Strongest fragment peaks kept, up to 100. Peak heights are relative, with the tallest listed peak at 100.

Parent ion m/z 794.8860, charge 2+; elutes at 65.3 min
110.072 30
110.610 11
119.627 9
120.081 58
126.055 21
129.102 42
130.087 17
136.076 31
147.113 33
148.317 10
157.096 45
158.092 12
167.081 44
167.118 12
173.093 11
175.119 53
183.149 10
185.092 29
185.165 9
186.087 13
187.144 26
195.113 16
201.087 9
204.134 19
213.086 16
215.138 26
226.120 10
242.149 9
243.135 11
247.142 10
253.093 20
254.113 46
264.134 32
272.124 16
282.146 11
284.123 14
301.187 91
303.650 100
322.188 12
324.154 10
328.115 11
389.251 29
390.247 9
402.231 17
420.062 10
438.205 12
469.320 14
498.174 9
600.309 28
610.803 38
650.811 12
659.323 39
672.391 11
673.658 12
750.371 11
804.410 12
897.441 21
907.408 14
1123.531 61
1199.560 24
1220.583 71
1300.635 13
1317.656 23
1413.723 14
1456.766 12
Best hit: PSSPPPEFSFNTPGK 99%
Calculated monoisotopic mass: 1587.7569 Da; Precursor error: +0.3 ppm; Bond coverage: 10 of 14; Taxon: Homo sapiens; Order not fixed by the main ion series: P1-S2, P6-E7, S9-N11
Assigned peaks: {"immonium F": 120.08, "y1-H2O+": 129.10, "y1-NH3+": 130.09, "y1+": 147.11, "a2+": 157.10, "b2-H2O+": 167.08, "int. PP-CO": 167.12, "b2+": 185.09, "int. PP": 195.11, "y2+": 204.13, "b3-H2O+": 254.11, "int. SPP-H2O": 264.13, "b3+": 272.12, "int. SPP": 282.15, "y3+": 301.19, "int. PPE": 324.15, "y4+": 402.23, "y11++": 610.80, "y12-NH3++": 650.81, "y12++": 659.32, "y7+": 750.37, "y8+": 897.44, "y10+": 1123.53, "y11+": 1220.58, "y12-NH3+": 1300.64, "y12+": 1317.66}

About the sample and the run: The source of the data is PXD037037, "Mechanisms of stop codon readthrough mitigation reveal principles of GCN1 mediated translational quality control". Organisms in this study: Caenorhabditis elegans and Homo sapiens. Proteolytic enzyme: trypsin. Recorded with HCD fragmentation (instrument: Q Exactive HF).